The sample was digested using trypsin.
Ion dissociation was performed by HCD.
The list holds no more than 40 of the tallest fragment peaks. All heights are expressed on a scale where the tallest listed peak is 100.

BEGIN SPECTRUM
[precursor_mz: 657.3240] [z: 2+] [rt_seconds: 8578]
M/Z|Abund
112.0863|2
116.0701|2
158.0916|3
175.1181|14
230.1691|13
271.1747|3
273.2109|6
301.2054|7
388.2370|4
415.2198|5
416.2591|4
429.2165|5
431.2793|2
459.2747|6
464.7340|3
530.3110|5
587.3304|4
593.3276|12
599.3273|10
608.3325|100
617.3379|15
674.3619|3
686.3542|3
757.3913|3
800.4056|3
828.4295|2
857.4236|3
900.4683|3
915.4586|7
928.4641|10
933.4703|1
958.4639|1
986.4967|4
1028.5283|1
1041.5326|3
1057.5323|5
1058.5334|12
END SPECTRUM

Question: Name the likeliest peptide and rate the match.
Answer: (tmt)-ASAAGSGS(ph)GALR, 0.95

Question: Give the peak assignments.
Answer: 112.09 [immonium R-NH3], 158.09 [y1-NH3], 175.12 [y1], 230.17 [tag ion], 271.17 [y2-NH3], 273.21 [a1], 301.21 [b1], 388.24 [b2], 416.26 [y4], 431.28 [a3], 459.27 [b3], 530.31 [b4], 587.33 [b5], 608.33 [prec-H3PO4++], 674.36 [b6], 686.35 [y8-H3PO4], 757.39 [y9-H3PO4], 800.41 [b8-H3PO4], 828.43 [y10-H3PO4], 857.42 [b9-H3PO4], 915.46 [y11-H3PO4], 928.46 [b10-H3PO4]

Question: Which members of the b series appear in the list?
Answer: b1, b2, b3, b4, b5 and b6.